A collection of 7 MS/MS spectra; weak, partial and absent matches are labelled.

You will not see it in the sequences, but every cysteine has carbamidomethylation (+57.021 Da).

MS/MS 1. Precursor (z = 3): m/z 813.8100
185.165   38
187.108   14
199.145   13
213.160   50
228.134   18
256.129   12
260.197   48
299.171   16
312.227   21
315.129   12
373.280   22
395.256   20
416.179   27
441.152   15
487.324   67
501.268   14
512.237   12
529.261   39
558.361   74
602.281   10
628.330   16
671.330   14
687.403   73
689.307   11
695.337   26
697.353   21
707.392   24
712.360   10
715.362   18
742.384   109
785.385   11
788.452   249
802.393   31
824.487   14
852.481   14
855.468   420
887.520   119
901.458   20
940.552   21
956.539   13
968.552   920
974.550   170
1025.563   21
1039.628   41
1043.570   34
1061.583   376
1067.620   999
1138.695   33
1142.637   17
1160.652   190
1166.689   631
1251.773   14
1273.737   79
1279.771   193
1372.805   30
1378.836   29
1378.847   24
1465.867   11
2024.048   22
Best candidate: [Carbamyl]-ALTRGEALLVVLVSSVTEANIIK [0.80]
Precursor neutral mass: 2438.408 Da
Fragment assignments: 260.197 = y2+ | 373.280 = y3+ | 487.324 = y4+ | 558.361 = y5+ | 687.403 = y6+ | 788.452 = y7+ | 887.520 = y8+ | 974.550 = y9+ | 1061.583 = y10+ | 1160.652 = y11+ | 1273.737 = y12+ | 1372.805 = y13+ | 228.134 = b2+ | 742.384 = b7+ | 855.468 = b8+ | 968.552 = b9+ | 1067.620 = b10+ | 1166.689 = b11+ | 1279.771 = b12+ | 1378.836 = b13+ | 1465.867 = b14+ | 956.539 = y9-H2O+ | 1043.570 = y10-H2O+ | 1142.637 = y11-H2O+ | 940.552 = y18-H2O++ | 1025.563 = b20-NH3++ | 1039.628 = a10+ | 1138.695 = a11+ | 1251.773 = a12+ | 185.165 = internal LV-CO | 187.108 = internal VS | 199.145 = internal VV | 213.160 = internal LV | 299.171 = internal ANI | 312.227 = internal LVV | 315.129 = internal EAN | 416.179 = internal TEAN

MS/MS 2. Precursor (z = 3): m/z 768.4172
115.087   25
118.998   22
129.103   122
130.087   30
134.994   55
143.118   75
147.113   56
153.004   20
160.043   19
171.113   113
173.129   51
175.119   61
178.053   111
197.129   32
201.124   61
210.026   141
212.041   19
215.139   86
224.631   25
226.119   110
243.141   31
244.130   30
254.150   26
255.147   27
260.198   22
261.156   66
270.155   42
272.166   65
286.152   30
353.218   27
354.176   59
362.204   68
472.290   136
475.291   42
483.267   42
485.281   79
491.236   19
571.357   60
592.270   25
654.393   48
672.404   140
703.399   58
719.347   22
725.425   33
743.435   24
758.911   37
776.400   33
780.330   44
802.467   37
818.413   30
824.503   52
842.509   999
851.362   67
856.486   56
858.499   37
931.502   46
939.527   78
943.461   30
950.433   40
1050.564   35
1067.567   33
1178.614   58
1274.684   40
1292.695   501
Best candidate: NLLYHKELPQQHVEVLTNK [0.90]
Mods: none
Precursor neutral mass: 2302.230 Da
Fragment assignments: 147.113 = y1+ | 261.156 = y2+ | 362.204 = y3+ | 475.291 = y4+ | 703.399 = y6+ | 802.467 = y7+ | 939.527 = y8+ | 1292.695 = y11+ | 129.103 = y1-H2O+ | 130.087 = y1-NH3+ | 244.130 = y2-NH3+ | 1050.564 = y9-NH3+ | 1178.614 = y10-NH3+ | 1274.684 = y11-H2O+ | 758.911 = y13-H2O++ | 354.176 = internal PQQ | 491.236 = internal PQQH | 719.347 = internal PQQHVE

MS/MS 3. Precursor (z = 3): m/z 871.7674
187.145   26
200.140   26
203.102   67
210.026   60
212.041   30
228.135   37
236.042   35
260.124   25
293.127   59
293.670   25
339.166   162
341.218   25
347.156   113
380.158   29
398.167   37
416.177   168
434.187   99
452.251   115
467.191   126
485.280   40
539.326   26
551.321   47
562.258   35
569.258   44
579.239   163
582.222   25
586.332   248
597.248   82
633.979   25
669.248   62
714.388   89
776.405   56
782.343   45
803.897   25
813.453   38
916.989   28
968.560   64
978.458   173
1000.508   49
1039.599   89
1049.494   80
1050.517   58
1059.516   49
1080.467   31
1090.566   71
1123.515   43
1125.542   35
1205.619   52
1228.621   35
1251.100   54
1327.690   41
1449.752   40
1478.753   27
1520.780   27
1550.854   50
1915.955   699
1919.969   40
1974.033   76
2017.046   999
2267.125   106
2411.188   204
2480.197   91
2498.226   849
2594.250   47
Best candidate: unassigned
Precursor neutral mass: 2612.280 Da

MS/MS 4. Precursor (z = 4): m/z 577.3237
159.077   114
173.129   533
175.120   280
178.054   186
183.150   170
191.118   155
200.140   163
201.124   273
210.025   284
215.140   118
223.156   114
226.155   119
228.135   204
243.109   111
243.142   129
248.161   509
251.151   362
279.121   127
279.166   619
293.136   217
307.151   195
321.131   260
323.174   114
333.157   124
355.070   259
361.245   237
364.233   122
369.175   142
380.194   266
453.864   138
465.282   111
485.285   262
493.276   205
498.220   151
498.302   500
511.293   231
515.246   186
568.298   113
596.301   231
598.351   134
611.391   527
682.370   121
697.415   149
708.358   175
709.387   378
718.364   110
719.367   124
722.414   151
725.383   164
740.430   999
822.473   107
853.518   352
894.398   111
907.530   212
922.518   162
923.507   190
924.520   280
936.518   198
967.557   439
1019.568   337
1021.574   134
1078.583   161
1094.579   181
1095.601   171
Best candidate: [Carbamyl]-KVDEPIKSATVQNLEIHITK [0.75]
Precursor neutral mass: 2305.266 Da
Fragment assignments: 248.161 = y2+ | 361.245 = y3+ | 498.302 = y4+ | 611.391 = y5+ | 740.430 = y6+ | 853.518 = y7+ | 967.557 = y8+ | 515.246 = b4+ | 725.383 = b6+ | 722.414 = y6-H2O+ | 1078.583 = y9-NH3+ | 369.175 = b3-NH3+ | 498.220 = b4-NH3+ | 708.358 = b6-NH3+ | 1094.579 = b10-H2O+ | 364.233 = internal IHI | 380.194 = internal EIH | 465.282 = internal IHIT | 493.276 = internal LEIH

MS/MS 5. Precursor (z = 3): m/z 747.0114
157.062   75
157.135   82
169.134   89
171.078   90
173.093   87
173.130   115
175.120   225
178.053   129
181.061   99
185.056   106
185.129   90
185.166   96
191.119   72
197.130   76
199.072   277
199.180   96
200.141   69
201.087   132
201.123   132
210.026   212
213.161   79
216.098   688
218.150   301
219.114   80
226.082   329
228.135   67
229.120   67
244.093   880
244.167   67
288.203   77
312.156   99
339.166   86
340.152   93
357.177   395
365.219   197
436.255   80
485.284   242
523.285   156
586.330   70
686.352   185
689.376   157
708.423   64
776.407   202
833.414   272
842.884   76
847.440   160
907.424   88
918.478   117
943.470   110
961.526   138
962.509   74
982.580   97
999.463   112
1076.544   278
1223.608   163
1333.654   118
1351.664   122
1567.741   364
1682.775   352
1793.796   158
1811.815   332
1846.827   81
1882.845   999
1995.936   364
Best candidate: NEIAEDSEQFDKFYSAFAK [0.99]
Mods: none
Precursor neutral mass: 2238.012 Da
Fragment assignments: 218.150 = y2+ | 365.219 = y3+ | 436.255 = y4+ | 523.285 = y5+ | 686.352 = y6+ | 833.414 = y7+ | 961.526 = y8+ | 1076.544 = y9+ | 1223.608 = y10+ | 1351.664 = y11+ | 1567.741 = y13+ | 1682.775 = y14+ | 1811.815 = y15+ | 1882.845 = y16+ | 1995.936 = y17+ | 244.093 = b2+ | 357.177 = b3+ | 200.141 = y2-H2O+ | 201.123 = y2-NH3+ | 1333.654 = y11-H2O+ | 1793.796 = y15-H2O+ | 226.082 = b2-H2O+ | 339.166 = b3-H2O+ | 340.152 = b3-NH3+ | 216.098 = a2+ | 157.135 = internal IA-CO | 173.093 = internal AE-CO | 185.129 = internal IA | 191.119 = internal AF-CO | 201.087 = internal AE | 219.114 = internal AF

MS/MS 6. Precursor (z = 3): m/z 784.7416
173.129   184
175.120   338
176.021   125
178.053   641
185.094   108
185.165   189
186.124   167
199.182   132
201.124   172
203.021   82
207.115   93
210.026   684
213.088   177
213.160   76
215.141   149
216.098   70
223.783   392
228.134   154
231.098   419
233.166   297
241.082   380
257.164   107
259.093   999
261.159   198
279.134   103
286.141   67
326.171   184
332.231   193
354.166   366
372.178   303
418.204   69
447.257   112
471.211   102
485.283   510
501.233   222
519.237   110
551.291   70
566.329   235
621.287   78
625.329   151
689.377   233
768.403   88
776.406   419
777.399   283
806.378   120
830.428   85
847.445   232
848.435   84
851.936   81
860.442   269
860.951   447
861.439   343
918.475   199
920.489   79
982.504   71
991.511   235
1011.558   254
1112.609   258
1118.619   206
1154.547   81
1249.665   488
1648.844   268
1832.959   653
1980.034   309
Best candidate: EEIFIANEGVHTGQFIYAGKK as its M+1 isotope [0.99]
Mods: none
Precursor neutral mass: 2351.203 Da (M+1 peak)
Fragment assignments: 332.231 = y3+ | 566.329 = y5+ | 1011.558 = y9+ | 1112.609 = y10+ | 1249.665 = y11+ | 625.329 = y11++ | 1648.844 = y15+ | 860.442 = y16++ | 1832.959 = y17+ | 1980.034 = y18+ | 259.093 = b2+ | 372.178 = b3+ | 519.237 = b4+ | 851.936 = y16-NH3++ | 241.082 = b2-H2O+ | 354.166 = b3-H2O+ | 501.233 = b4-H2O+ | 231.098 = a2+ | 286.141 = internal EGV | 860.951 = y16++ 13C

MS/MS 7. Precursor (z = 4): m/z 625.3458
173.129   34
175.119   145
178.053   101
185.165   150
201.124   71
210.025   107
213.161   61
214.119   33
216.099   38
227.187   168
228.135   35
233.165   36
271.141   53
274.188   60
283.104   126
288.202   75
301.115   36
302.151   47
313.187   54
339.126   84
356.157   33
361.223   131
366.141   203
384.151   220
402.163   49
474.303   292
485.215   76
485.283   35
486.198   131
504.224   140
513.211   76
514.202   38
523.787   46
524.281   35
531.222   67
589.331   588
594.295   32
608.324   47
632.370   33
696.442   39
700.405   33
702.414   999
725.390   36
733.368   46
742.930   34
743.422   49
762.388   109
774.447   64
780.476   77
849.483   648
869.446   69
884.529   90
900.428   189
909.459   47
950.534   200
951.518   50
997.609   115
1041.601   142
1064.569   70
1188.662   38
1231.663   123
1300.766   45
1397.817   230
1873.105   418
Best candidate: IKGVEEEDISPGFVLTSPKNPIK as its M+1 isotope [0.90]
Mods: none
Precursor neutral mass: 2497.354 Da (M+1 peak)
Fragment assignments: 696.442 = y6+ | 884.529 = y8+ | 997.609 = y9+ | 1300.766 = y12+ | 1397.817 = y13+ | 742.930 = y14++ | 900.428 = b8+

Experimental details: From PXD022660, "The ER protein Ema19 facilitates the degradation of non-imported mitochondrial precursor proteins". Species in the dataset: Chlamydomonas reinhardtii and Saccharomyces cerevisiae. enzyme=trypsin. Measurements were performed with Q Exactive HF as the instrument. Fragment m/z values are singly charged equivalents where a charge could be assigned, and as recorded otherwise.